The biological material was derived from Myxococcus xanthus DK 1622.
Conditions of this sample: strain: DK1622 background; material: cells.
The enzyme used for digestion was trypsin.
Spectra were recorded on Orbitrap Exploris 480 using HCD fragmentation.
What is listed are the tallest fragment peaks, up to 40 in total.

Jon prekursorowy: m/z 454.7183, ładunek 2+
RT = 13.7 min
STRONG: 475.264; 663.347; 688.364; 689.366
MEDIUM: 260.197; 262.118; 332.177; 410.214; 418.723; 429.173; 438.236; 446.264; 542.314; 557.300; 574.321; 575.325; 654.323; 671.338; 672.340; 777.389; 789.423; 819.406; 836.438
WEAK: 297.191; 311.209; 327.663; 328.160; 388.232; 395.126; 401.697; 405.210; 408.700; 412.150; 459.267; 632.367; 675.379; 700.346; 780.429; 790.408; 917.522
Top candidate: MNPQSFGK
Reliability: fairly confident, 90%
Modified residues: none; Error: -0.2 ppm; Bond coverage: 3 of 7; From protein: Serine/threonine protein kinase (MXAN_2586, Q1D968); Protein positions: 1-8; Taxon: Myxococcus xanthus; Observed mass: 907.422 Da; Stretches of unproven order: P3-Q4, S5-K8
Ion assignments: y6^2 (332.18), y4 (438.24), y6 (663.35), y7 (777.39)